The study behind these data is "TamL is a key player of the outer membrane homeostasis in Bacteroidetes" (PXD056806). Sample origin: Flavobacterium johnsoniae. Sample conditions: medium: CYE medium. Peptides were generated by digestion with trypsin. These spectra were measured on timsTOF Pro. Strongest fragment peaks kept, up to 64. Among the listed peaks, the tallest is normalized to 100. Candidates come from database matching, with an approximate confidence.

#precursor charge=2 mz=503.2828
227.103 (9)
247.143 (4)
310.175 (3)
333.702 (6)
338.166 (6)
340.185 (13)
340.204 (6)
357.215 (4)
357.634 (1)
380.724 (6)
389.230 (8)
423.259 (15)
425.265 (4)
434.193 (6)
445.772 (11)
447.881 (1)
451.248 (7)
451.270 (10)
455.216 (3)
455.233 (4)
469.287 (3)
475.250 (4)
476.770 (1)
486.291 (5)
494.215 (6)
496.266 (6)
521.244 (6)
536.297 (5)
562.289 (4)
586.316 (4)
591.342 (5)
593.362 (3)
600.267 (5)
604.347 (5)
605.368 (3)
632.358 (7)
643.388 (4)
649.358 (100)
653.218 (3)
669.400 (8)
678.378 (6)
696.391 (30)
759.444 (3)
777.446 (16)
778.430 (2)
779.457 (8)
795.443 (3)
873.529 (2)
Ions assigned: 310.175 y2 +YK, 423.259 y3 +I, 649.358 y5 +PE, 777.446 y6 +K, 389.230 y6^2+, 445.772 y7^2+ +L, 357.215 b3 +DLK, 696.391 b6 +PEI, 759.444 y6-H2O, 340.185 b3-NH3, 678.378 b6-H2O, 227.103 int. PE
Shortlist:
* DLKPEIYK (99%)
Formula: C47H76N10O14
Monoisotopic mass: 1004.5542 Da
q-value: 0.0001
Organism: Flavobacterium johnsoniae
Measured neutral mass: 1004.551 Da
Order not fixed by the main ion series: P4-E5, Y7-K8